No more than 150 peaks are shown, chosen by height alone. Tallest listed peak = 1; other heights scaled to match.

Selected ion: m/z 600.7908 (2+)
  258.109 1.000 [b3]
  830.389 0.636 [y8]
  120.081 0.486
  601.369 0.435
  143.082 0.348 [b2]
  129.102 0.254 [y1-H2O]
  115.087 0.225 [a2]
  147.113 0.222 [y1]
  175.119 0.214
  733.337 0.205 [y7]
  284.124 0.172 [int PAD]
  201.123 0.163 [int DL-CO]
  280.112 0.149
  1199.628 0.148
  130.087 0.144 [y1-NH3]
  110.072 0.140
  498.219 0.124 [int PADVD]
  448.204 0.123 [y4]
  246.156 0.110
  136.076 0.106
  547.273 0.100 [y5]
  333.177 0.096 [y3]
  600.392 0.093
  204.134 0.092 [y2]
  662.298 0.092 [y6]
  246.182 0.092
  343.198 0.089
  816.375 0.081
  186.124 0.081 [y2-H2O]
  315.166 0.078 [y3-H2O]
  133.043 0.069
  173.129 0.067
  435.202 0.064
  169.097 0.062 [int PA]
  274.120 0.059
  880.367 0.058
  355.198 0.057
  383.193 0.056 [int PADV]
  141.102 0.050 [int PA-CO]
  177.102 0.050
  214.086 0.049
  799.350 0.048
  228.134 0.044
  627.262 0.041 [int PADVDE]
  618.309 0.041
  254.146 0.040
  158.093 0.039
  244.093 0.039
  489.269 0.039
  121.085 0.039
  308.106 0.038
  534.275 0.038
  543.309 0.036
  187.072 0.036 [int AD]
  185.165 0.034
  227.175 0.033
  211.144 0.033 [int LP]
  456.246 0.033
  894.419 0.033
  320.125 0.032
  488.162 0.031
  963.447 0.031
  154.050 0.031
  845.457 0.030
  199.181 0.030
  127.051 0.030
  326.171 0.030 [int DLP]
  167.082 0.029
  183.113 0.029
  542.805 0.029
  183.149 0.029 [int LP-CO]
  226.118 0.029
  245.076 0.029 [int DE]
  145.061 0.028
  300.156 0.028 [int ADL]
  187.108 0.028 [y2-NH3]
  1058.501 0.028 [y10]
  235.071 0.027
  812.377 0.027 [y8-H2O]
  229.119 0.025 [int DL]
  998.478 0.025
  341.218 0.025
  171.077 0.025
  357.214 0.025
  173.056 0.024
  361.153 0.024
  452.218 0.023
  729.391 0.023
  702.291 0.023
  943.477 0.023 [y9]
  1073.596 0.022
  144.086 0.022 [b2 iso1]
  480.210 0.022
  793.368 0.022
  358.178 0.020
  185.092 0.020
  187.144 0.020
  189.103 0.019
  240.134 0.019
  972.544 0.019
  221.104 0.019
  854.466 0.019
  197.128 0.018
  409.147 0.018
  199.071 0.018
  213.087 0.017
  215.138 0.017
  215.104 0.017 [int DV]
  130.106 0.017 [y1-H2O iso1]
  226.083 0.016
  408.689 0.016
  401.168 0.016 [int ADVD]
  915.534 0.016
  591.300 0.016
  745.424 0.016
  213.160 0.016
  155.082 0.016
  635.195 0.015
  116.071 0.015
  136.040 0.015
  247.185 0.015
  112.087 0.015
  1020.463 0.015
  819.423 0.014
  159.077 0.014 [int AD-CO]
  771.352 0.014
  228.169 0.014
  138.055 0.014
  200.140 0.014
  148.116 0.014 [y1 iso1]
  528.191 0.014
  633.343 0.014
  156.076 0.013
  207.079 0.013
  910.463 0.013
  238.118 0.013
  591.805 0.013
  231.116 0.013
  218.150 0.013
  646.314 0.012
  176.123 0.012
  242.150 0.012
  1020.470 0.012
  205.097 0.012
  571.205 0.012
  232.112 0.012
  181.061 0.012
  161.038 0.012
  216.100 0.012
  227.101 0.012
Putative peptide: AADLPADVDEGK, 99%
Modifications: none
Chemical formula: C50H81N13O21
Calculated monoisotopic mass: 1199.5670 Da
Residues whose order the peaks leave open: none

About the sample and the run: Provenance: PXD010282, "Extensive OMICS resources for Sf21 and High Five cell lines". Species in the dataset: Spodoptera frugiperda and Trichoplusia ni. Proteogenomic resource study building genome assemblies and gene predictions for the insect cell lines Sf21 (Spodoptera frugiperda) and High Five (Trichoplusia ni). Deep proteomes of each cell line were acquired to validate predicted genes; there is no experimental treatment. The sample: strain: Sf21; material: cells; extract: tryptic peptides, high pH reversed-phase prefractionated; method: MaxQuant Andromeda peak list, HCD FTMS. Enzyme: trypsin. The software merged each recognised isotope cluster into one peak at charge 1.